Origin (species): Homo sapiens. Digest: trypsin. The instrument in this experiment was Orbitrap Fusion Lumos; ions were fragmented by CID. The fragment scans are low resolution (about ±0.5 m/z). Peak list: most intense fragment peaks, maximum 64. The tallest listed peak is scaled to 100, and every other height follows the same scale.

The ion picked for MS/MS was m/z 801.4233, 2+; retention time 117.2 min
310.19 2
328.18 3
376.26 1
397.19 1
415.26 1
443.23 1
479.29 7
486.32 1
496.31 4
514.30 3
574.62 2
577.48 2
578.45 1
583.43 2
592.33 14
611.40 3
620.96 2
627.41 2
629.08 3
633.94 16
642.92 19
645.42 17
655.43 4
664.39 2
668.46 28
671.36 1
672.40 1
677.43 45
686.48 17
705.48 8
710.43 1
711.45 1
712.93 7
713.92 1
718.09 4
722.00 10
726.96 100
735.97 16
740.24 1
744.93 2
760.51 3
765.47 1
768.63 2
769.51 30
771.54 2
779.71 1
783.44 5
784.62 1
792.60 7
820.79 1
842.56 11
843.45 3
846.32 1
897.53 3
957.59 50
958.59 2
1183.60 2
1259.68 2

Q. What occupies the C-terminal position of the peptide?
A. Residue: leucine or isoleucine (L/I).

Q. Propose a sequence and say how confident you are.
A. [+229.1629]-LSFQHDPETSVL, probability 0.99

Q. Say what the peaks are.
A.
- 645.42: y6
- 760.51: y7
- 897.53: y8
- 577.48: b3
- 705.48: b4
- 842.56: b5
- 957.59: b6
- 479.29: b6^2+
- 1183.60: b8
- 592.33: b8^2+
- 642.92: b9^2+
- 686.48: b10^2+
- 735.97: b11^2+
- 633.94: b9-18^2+
- 726.96: b11-18^2+
- 677.43: a4 or b10-18^2+
- 792.60: precursor-18^2+
- 843.45: b5 isotope
- 958.59: b6 isotope

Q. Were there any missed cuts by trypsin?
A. The peptide contains none.

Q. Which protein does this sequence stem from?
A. Neutral alpha-glucosidase AB (GANAB, Q14697), residues 915 to 926.

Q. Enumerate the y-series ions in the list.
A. y6, y7 and y8.

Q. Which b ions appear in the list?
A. b3, b4, b5, b6, b8, b9, b10 and b11.